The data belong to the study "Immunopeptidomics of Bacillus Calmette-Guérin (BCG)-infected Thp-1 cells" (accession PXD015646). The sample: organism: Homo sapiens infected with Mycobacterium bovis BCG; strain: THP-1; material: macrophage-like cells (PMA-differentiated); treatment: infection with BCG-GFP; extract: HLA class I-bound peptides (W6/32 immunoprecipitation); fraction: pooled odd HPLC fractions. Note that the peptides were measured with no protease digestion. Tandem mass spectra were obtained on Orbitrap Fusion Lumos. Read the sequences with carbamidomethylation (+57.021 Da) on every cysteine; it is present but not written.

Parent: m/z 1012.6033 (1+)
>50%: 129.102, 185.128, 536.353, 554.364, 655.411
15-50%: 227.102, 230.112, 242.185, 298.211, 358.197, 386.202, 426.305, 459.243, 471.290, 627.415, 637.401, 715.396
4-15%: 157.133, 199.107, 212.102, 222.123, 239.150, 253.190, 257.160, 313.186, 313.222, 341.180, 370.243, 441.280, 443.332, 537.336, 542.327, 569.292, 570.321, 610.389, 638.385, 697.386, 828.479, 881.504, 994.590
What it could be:
* IAIKQTPEL [very high, 99%]
Elemental formula: C46H81N11O14
Calculated mass: 1011.5964 Da
Matched intensity: 77%
Backbone bonds with an ion: 6 of 8
Order taken from the database: I1-A2, P7-E8
Annotated peaks: b5 (554.364) | b6 (655.411) | b5-H2O (536.353) | b2 (185.128) | internal-IK (242.185) | y3 (358.197) | y6 (715.396) | b6-H2O (637.401) | b3 (298.211) | y4 (459.243) | internal-PE (227.102) | a6 (627.415) | b4 (426.305) | internal-QT (230.112) | internal-IKQT (471.290) | p-H2O (994.590) | internal-KQ (257.160) | b6-NH3 (638.385) | y5-H2O (569.292) | internal-IKQ (370.243) | a2 (157.133) | y6-H2O (697.386) | internal-AIKQ (441.280) | internal-AIK (313.222) | b5-NH3 (537.336) | internal-TP (199.107) | b8 (881.504) | y7 (828.479) | internal-QT-H2O (212.102)